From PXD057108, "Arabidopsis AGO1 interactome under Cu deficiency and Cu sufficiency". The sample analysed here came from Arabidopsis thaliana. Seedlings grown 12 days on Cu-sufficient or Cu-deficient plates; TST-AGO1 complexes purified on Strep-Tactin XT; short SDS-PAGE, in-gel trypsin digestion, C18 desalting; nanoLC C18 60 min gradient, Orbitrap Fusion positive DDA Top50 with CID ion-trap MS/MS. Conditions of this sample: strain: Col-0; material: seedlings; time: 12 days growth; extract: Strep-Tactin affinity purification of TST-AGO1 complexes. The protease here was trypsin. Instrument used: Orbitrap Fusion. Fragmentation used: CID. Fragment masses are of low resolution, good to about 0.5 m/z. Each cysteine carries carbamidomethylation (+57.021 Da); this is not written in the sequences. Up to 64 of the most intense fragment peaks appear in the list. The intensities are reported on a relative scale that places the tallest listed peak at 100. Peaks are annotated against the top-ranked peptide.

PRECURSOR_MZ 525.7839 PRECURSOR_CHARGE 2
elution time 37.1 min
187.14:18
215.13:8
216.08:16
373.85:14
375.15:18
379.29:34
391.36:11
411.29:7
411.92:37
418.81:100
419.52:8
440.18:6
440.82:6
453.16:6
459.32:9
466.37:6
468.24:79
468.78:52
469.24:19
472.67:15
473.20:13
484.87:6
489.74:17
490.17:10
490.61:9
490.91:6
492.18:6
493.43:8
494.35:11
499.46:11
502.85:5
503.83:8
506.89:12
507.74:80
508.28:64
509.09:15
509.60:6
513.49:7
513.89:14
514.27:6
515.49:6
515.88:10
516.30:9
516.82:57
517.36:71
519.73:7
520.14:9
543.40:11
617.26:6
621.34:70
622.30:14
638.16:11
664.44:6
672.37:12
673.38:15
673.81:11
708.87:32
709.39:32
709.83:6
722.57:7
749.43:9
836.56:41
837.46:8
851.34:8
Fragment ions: 187.14 = a2+; 215.13 = b2+; 379.29 = y3+; 418.81 = y7++; 468.24 = y8++; 508.28 = y4+; 509.09 = y4+ iso1; 516.82 = parent-H2O++; 543.40 = b5+; 621.34 = y5+; 622.30 = y5+ iso1; 672.37 = b6+; 749.43 = y6+; 836.56 = y7+; 837.46 = y7+ iso1
Rank 1: DVSKLEGFR (confidence 99%)
Theoretical neutral mass: 1049.5506 Da; Precursor error: +2.6 ppm; Matched intensity: 43%; Bonds covered: 6 of 8; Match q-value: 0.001; Order taken from the database: G7-R9